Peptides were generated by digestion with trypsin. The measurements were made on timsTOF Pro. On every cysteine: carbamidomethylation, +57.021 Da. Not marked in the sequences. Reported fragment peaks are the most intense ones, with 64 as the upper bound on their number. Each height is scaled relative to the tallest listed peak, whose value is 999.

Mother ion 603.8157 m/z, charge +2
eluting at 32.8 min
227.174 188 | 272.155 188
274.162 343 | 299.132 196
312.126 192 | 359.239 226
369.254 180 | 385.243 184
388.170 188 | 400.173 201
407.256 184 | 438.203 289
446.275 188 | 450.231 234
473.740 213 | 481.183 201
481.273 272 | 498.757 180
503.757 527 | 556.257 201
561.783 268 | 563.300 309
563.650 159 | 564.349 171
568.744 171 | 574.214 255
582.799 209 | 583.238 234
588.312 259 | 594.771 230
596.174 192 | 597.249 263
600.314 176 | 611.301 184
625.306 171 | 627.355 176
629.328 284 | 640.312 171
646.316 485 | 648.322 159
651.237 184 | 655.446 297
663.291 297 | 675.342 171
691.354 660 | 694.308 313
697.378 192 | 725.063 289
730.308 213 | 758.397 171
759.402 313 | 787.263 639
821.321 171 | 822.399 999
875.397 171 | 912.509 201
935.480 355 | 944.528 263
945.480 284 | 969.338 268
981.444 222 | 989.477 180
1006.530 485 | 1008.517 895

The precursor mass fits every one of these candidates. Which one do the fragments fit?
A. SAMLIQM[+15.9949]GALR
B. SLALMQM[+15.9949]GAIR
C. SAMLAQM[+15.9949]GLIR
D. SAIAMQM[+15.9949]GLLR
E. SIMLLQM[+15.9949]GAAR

B, peptide SLALMQM[+15.9949]GAIR. How many b and y ions does each candidate match? 3 for A, 8 for B, 0 for C, 1 for D and 2 for E.

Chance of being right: 0.98
Fragment assignments: 822.399: y7, 691.354: y6, 503.757: y9^2, 1006.530: y9, 935.480: y8, 563.300: y5, 359.239: y3, 385.243: b4, 989.477: y9-NH3, 627.355: y6-CH4SO, 758.397: y7-CH4SO